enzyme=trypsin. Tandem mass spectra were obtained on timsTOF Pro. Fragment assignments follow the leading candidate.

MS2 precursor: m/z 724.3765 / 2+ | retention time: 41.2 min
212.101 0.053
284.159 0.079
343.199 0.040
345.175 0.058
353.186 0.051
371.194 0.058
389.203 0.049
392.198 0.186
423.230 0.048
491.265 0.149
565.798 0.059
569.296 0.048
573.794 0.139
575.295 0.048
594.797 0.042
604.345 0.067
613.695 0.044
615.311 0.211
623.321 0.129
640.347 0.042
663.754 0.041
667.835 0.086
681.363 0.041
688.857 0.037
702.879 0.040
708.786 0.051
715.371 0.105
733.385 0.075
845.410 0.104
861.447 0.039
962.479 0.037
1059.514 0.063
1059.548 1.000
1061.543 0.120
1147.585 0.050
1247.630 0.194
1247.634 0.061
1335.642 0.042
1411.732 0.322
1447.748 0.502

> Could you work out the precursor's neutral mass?
1446.738 Da, obtained as 2 × (m/z − 1.00728).

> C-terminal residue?
K, lysine.

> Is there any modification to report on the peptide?
None to report.

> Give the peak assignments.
{"y3": 392.20, "y4": 491.27, "y5": 604.35, "y6": 733.39, "y7": 861.45, "y9": 1059.55, "y10++": 573.79, "y11": 1247.63, "y12++": 667.84, "b4": 389.20, "b7": 715.37, "y11-H2O++": 615.31, "b3-H2O": 284.16, "b4-H2O": 371.19, "b6-H2O": 569.30, "parent": 1447.75}

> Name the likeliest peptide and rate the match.
ISTSPTQEIVMNK 99%

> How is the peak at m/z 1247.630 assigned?
What appears at m/z 1247.630 is y11, namely the last 11 residues (TSPTQEIVMNK), charge 1+.

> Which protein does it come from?
Peptidase family M28 (SAMN05444388_103440, A0A1M5LFZ9), residues 313 to 325.